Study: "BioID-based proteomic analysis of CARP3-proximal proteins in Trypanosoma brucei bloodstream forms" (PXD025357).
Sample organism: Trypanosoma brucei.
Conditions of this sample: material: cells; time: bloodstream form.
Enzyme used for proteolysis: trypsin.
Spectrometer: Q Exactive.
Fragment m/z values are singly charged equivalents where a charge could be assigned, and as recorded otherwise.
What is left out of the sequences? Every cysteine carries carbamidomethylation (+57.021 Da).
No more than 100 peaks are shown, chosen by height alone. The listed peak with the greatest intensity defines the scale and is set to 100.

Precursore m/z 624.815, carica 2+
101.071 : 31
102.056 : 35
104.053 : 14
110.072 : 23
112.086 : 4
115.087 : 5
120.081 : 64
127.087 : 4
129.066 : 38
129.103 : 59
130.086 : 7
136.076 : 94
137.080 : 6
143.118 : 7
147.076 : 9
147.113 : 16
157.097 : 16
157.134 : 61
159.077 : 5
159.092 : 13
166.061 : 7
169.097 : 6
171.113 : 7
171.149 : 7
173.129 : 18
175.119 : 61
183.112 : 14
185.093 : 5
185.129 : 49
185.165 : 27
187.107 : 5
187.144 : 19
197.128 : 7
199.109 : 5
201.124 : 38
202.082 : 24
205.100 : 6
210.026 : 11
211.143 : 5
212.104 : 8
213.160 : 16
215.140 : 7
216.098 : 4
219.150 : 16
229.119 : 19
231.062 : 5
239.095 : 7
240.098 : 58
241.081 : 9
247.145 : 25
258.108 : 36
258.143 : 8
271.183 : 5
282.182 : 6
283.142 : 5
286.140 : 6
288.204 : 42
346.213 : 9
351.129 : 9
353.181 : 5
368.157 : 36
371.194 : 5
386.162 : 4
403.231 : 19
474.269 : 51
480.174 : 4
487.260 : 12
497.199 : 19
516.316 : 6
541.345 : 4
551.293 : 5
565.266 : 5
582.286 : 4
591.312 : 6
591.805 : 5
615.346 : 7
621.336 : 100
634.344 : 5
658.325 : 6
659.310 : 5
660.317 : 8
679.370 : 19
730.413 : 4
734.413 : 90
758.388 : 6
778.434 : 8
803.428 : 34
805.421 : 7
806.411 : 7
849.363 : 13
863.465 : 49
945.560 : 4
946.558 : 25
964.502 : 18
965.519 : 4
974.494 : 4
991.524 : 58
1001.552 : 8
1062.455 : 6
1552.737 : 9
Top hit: EQQELFGELR
Confidence in the match: 0.99
Formula: C54H85N15O19 | Share of listed intensity explained: 38% | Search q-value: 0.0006 | Observed mass: 1247.615 Da
Peak identities: {"101.07": "Q immonium", "102.06": "a1", "112.09": "R-NH3 immonium", "120.08": "F immonium", "175.12": "y1", "205.10": "internal-FG", "240.10": "b2-H2O", "241.08": "b2-NH3", "258.11": "b2", "288.20": "y2", "353.18": "internal-QEL-H2O", "368.16": "b3-H2O", "371.19": "internal-QEL", "474.27": "y4", "487.26": "y8-H2O^2", "497.20": "b4-H2O", "551.29": "y9-H2O^2", "621.34": "y5", "863.47": "y7", "974.49": "y8-NH3", "991.52": "y8"}